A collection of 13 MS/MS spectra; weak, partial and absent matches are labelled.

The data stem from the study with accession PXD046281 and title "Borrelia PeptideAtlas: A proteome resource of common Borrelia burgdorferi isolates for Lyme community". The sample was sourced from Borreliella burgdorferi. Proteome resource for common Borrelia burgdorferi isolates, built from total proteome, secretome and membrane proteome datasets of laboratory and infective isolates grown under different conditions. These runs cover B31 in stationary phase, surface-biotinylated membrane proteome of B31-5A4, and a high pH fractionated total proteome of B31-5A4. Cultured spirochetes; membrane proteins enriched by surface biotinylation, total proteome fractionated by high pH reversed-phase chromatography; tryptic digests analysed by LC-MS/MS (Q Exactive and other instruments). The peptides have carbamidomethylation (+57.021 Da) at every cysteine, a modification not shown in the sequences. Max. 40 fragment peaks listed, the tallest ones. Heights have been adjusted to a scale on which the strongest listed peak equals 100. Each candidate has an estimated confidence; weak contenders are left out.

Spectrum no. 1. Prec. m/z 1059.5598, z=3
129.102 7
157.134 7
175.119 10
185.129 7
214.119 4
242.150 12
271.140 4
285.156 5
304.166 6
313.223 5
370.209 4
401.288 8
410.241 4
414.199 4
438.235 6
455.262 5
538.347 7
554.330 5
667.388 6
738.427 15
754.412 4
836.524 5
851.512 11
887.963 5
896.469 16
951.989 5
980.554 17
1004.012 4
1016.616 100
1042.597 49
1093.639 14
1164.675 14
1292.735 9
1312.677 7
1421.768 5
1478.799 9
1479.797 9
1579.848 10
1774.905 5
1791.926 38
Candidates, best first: unknown

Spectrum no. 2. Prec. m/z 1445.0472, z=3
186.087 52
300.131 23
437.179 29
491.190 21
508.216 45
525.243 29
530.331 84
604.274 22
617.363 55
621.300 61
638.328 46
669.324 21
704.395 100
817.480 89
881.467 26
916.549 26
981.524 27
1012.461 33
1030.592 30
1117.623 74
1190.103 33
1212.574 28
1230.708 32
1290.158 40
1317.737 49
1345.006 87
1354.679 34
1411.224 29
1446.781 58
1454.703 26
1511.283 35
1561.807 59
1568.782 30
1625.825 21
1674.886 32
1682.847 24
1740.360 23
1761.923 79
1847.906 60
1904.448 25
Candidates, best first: unknown

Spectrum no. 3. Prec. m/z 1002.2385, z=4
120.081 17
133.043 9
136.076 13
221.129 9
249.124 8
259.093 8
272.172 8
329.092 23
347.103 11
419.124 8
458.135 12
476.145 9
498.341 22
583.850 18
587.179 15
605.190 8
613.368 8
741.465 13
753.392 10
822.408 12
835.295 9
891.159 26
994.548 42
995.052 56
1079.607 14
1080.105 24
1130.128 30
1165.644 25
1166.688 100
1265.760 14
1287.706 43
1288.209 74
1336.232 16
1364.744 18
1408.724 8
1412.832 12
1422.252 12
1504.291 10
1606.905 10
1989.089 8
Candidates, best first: {"EGCEEFTFYDGPPFATGLPHFGHFVPNTIKDIIPR": "firm, 99%"}
What each peak is: 120.08 -> Imm-F, 133.04 -> Imm-C(cam), 136.08 -> Imm-Y, 221.13 -> int FT-CO, 249.12 -> int FT, 259.09 -> int EE, 272.17 -> y2, 329.09 -> b3-H2O, 347.10 -> b3, 419.12 -> int CEE, 458.14 -> b4-H2O, 476.15 -> b4, 498.34 -> y4, 583.85 -> y10²⁺, 587.18 -> b5-H2O, 605.19 -> b5, 613.37 -> y5, 741.47 -> y6, 835.30 -> b7-H2O, 891.16 -> y24³⁺, 994.55 -> y17²⁺, 995.05 -> y17²⁺ 13C, 1079.61 -> y19²⁺, 1080.11 -> y19²⁺ 13C, 1130.13 -> y20²⁺, 1165.64 -> y21²⁺, 1166.69 -> y10, 1265.76 -> y11, 1287.71 -> y23²⁺, 1288.21 -> y23²⁺ 13C, 1336.23 -> y24²⁺, 1364.74 -> y25²⁺, 1412.83 -> y12, 1422.25 -> y26²⁺, 1606.91 -> y14

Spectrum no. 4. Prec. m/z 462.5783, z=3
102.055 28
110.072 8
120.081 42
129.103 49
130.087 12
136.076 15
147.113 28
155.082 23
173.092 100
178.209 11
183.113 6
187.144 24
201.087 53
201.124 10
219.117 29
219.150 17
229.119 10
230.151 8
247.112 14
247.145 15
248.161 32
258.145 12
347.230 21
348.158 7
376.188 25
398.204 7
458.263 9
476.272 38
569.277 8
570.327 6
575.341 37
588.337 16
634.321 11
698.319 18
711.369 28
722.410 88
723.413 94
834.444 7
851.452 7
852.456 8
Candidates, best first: not identified

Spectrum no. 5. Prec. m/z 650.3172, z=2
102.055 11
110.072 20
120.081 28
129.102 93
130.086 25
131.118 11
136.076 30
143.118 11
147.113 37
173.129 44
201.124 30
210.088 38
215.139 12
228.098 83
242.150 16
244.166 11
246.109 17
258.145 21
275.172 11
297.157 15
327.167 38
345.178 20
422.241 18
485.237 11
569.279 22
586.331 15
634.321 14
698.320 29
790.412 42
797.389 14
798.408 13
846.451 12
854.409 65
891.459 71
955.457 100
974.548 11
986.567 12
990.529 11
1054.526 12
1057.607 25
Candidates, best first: {"(ac)-TTVTGVEM(ox)FQK picked at isotope +1": "good, 90%"}
What each peak is: 102.06 -> Imm-E, 120.08 -> Imm-F, 129.10 -> y1-H2O, 130.09 -> y1-NH3, 147.11 -> y1, 258.15 -> y2-NH3, 275.17 -> y2, 422.24 -> y3, 569.28 -> y4, 634.32 -> y5-CH4SO, 698.32 -> y5, 790.41 -> y7-CH4SO, 797.39 -> y6, 854.41 -> y7, 891.46 -> y8-CH4SO, 955.46 -> y8, 990.53 -> y9-CH4SO, 1054.53 -> y9

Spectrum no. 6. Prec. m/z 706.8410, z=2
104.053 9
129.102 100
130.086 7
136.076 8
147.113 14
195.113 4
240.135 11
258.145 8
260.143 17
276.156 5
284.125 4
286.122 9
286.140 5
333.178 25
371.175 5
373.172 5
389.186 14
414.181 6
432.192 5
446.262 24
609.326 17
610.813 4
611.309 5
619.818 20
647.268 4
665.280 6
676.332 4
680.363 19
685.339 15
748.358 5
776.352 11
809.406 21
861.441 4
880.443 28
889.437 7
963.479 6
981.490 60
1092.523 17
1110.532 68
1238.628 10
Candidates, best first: {"(ac)-MKETAEAYLGEK picked at isotope +1": "good, 90%"}
What each peak is: 104.05 -> Imm-M, 129.10 -> y1-H2O, 130.09 -> y1-NH3, 136.08 -> Imm-Y, 147.11 -> y1, 258.15 -> y2-H2O, 276.16 -> y2, 333.18 -> y3, 373.17 -> int TAEA, 446.26 -> y4, 609.33 -> y5, 610.81 -> y11-H2O²⁺, 611.31 -> y11-NH3²⁺, 619.82 -> y11²⁺, 680.36 -> y6, 809.41 -> y7, 880.44 -> y8, 963.48 -> y9-H2O, 981.49 -> y9, 1092.52 -> y10-H2O, 1110.53 -> y10, 1238.63 -> y11

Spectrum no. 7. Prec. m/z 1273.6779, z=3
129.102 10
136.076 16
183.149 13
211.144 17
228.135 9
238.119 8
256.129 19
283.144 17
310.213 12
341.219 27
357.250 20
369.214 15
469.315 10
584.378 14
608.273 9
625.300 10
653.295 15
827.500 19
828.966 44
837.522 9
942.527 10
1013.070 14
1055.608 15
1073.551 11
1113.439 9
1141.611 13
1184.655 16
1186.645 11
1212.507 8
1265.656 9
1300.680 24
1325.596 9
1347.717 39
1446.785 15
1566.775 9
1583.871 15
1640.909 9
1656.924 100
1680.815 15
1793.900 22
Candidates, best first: no peptide assigned

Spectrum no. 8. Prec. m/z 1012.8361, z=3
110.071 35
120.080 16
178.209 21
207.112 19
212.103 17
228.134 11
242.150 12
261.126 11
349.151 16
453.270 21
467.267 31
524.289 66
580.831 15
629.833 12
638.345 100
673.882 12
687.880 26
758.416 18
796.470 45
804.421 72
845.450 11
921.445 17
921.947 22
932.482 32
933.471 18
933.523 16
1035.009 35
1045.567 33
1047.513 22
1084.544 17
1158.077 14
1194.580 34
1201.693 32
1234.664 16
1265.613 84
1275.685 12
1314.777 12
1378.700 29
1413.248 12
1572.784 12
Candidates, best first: no confident match

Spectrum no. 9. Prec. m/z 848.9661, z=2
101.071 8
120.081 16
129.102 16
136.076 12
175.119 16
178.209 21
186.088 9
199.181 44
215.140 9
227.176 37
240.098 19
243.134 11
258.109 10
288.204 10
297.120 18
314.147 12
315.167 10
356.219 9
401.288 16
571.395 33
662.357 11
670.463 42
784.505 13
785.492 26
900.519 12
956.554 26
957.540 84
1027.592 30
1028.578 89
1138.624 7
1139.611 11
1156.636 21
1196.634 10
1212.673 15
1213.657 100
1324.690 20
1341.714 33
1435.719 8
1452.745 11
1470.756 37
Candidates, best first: {"ILEQGQAGDN(deam)VGLLLR": "firm, 99%"}
What each peak is: 101.07 -> Imm-Q, 175.12 -> y1, 186.09 -> int QG, 199.18 -> a2, 215.14 -> int LE-CO, 227.18 -> b2, 240.10 -> int EQ-H2O, 243.13 -> int LE, 258.11 -> int EQ, 288.20 -> y2, 314.15 -> int QGQ, 356.22 -> b3, 401.29 -> y3, 571.40 -> y5, 662.36 -> y13-H2O²⁺, 670.46 -> y6, 785.49 -> y7, 900.52 -> y8, 957.54 -> y9, 1028.58 -> y10, 1138.62 -> y11-H2O, 1139.61 -> y11-NH3, 1156.64 -> y11, 1196.63 -> y12-NH3, 1213.66 -> y12, 1324.69 -> y13-NH3, 1341.71 -> y13, 1452.75 -> y14-H2O, 1470.76 -> y14

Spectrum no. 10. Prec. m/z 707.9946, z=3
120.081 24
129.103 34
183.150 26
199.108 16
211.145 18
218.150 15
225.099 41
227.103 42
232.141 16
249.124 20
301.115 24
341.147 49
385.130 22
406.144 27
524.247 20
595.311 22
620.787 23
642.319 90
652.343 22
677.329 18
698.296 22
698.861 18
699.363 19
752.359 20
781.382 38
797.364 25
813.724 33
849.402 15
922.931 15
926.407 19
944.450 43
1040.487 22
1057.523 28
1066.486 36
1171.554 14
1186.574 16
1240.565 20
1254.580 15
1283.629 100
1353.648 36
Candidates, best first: {"EFM(ox)N(deam)GEIPELYEKYEGR picked at isotope +1": "tentative, 60%", "EFM(ox)NGEIPELYEKYEGR picked at isotope +2": "speculative, 25%"}
Deamidation and a 13C precursor both add about 1 Da.
What each peak is (first sequence): 120.08 -> Imm-F, 183.15 -> int IP-CO, 199.11 -> int PE-CO, 211.15 -> int IP, 227.10 -> int PE, 232.14 -> y2, 249.12 -> a2, 406.14 -> b3-H2O, 524.25 -> y4, 642.32 -> y10²⁺, 652.34 -> y5, 698.86 -> y11²⁺, 699.36 -> y11²⁺ 13C, 781.38 -> y6, 849.40 -> y14²⁺, 922.93 -> y15²⁺, 944.45 -> y7, 1186.57 -> y9, 1283.63 -> y10

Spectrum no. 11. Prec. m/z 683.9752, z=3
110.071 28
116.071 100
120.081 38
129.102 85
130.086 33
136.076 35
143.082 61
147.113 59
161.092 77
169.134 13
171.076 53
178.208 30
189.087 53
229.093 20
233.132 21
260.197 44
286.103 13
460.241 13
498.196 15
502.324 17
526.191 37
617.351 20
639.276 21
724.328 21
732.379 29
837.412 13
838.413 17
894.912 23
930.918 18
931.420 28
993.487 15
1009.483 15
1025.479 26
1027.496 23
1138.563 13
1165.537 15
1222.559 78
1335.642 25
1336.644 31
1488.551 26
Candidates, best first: unidentified

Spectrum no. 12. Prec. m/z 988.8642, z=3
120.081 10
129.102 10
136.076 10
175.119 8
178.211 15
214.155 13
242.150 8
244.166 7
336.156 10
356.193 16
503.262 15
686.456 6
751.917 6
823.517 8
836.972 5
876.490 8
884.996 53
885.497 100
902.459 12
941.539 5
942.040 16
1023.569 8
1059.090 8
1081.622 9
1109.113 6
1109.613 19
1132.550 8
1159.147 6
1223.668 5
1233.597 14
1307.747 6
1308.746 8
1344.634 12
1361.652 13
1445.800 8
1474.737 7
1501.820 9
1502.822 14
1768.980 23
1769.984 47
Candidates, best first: {"LSNGFEVTAYIPGIGHN(deam)LQEHSVVLIR": "tentative, 45%", "LSNGFEVTAYIPGIGHNLQ(deam)EHSVVLIR": "tentative, 45%"}
Positional isomers that this scan does not fully resolve.
What each peak is (first sequence): 120.08 -> Imm-F, 136.08 -> Imm-Y, 175.12 -> y1, 214.16 -> int LQ-CO, 242.15 -> int LQ, 336.16 -> int TAY, 686.46 -> y6, 751.92 -> y13²⁺, 823.52 -> y7, 836.97 -> y15²⁺, 876.49 -> y16-H2O²⁺, 885.50 -> y16²⁺, 942.04 -> y17²⁺, 1023.57 -> y18²⁺, 1059.09 -> y19²⁺, 1109.61 -> y20²⁺, 1159.15 -> y21²⁺, 1223.67 -> y22²⁺, 1308.75 -> y11, 1445.80 -> y12, 1502.82 -> y13, 1769.98 -> y16

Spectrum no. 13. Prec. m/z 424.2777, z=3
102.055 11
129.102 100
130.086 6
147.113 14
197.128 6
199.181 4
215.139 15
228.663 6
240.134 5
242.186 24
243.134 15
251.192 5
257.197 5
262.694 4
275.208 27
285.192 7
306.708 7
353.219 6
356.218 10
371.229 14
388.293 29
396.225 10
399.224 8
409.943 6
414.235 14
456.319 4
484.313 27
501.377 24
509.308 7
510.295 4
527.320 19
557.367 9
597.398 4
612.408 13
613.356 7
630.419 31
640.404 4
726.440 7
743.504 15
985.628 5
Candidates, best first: {"(ac)-LKEILEILKK picked at isotope +2": "firm, 99%"}
What each peak is: 102.06 -> Imm-E, 129.10 -> y1-H2O, 130.09 -> y1-NH3, 147.11 -> y1, 215.14 -> int EI-CO, 242.19 -> int LK, 243.13 -> int EI, 251.19 -> y4²⁺, 257.20 -> y2-H2O, 275.21 -> y2, 306.71 -> y5-H2O²⁺, 353.22 -> int KEI-H2O, 356.22 -> int EIL, 371.23 -> int KEI, 388.29 -> y3, 484.31 -> y8-H2O²⁺, 501.38 -> y4, 557.37 -> y9²⁺, 612.41 -> y5-H2O, 630.42 -> y5, 743.50 -> y6, 985.63 -> y8